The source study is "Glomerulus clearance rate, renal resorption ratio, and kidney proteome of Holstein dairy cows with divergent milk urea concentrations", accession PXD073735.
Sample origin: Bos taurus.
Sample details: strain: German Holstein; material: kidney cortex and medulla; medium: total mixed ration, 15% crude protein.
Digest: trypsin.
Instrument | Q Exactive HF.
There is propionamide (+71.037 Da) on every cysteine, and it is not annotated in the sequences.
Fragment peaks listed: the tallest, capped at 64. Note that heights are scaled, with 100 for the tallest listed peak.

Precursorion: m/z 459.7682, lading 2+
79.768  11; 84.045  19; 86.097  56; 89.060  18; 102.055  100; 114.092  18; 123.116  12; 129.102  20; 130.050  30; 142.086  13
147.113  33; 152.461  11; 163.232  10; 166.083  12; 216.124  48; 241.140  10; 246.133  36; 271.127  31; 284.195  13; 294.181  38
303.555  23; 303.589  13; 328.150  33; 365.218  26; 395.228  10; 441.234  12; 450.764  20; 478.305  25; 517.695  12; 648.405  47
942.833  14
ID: (+27.99)-LEGLLAFK
Conf.: 90%
Next best: none
Mods: formylation on the N-terminus | Elemental formula: C44H71N9O12 | Monoisotopic mass: 917.5222 Da | Precursor mass error: -0.4 ppm | Explained intensity: 65% | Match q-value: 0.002 | Organism: Bos taurus | Neutral mass: 917.522 Da | Residues whose order the peaks leave open: none
Fragment ions:
84.045 → E-H2O immonium
86.097 → L/I immonium
102.055 → E immonium
114.092 → a1
129.102 → y1-H2O
142.086 → b1
147.113 → y1
271.127 → b2
284.195 → int. GLL
294.181 → y2
328.150 → b3
365.218 → y3
441.234 → b4
450.764 → parent-H2O++
478.305 → y4
648.405 → y6